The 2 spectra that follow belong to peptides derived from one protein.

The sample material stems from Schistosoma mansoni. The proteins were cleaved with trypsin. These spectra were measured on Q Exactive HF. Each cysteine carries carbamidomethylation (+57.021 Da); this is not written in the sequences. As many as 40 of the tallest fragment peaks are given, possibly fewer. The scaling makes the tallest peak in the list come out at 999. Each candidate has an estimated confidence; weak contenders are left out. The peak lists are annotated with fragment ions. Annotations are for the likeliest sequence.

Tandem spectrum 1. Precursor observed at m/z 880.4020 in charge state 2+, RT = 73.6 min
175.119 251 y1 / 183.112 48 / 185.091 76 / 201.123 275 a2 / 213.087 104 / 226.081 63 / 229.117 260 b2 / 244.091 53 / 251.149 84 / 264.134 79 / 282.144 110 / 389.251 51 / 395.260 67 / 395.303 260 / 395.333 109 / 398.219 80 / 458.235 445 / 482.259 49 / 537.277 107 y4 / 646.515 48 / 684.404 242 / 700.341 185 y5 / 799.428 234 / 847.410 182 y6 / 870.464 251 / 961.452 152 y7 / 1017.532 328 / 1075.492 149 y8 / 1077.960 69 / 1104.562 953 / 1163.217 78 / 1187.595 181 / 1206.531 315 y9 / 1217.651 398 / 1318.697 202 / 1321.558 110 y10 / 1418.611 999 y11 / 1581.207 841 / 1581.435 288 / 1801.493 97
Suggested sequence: DLIPDMNNFYAQYR
Match confidence: 90%

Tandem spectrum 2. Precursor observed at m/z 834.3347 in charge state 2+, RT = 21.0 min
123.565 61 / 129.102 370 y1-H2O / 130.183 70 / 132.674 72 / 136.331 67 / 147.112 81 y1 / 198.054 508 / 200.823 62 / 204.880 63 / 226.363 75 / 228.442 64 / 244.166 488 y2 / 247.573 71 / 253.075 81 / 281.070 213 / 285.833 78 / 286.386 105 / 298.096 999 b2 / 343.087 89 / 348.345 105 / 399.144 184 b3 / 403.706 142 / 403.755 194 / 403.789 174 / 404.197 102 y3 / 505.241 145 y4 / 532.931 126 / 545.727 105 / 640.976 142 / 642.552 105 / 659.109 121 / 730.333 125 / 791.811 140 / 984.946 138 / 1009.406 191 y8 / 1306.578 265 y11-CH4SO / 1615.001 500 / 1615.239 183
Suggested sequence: CHTIM(ox)NCTETCPK
Match confidence: 99%

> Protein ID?
Succinate dehydrogenase [ubiquinone] iron-sulfur subunit, mitochondrial (A0A5K4EI03).

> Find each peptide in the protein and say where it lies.
DLIPDMNNFYAQYR (100-113), CHTIMNCTETCPK (207-219).

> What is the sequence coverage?
Of the 250 residues in the protein, the peptides cover 27, or 11%.